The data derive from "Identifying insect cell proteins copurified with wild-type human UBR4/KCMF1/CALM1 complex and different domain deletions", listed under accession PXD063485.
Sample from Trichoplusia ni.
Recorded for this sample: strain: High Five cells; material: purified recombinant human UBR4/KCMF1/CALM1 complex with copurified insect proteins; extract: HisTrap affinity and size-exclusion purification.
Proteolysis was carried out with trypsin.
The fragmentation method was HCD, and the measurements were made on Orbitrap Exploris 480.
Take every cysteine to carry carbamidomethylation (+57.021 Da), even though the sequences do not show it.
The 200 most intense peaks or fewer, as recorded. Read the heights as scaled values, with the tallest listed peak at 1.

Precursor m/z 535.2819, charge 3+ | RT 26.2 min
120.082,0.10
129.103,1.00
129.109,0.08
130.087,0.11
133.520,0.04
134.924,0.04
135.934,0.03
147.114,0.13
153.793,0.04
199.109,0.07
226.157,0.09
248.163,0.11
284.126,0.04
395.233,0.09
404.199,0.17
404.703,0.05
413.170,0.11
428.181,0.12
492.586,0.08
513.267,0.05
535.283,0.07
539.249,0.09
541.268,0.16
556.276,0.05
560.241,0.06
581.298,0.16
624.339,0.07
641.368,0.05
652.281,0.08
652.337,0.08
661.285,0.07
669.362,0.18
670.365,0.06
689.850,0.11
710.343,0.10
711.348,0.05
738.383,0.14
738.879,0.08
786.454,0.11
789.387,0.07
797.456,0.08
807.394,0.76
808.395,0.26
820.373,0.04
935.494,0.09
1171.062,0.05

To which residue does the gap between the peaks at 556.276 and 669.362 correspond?
A residue mass of 113.084, that of leucine or isoleucine (L/I), matches the observed gap of 113.086.

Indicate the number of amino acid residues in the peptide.
Residues: 14.

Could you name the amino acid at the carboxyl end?
It is lysine (K).

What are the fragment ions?
Imm-F 120.082
y1-H2O 129.103
y1-NH3 130.087
y1 147.114
int. PT 199.109
b2 226.157
y2 248.163
int. PEG 284.126
y3 395.233
y7++ 404.199
y7++ isotope 404.703
int. PEGE 413.170
int. PTDN 428.181
y13+++ 492.586
parent+++ 535.283
b5-NH3 539.249
int. PTDNL 541.268
b5 556.276
int. PEGEF 560.241
y5 581.298
a6 641.368
b6-NH3 652.337
int. PEGEFT 661.285
b6 669.362
b6 isotope 670.365
y12++ 689.850
y6 710.343
y6 isotope 711.348
y13++ 738.383
y13++ isotope 738.879
y7-H2O 789.387
b7 797.456
y7 807.394
y7 isotope 808.395
y8 935.494

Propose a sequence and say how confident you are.
KPTDNLKPEGEFTK (prob. 99%)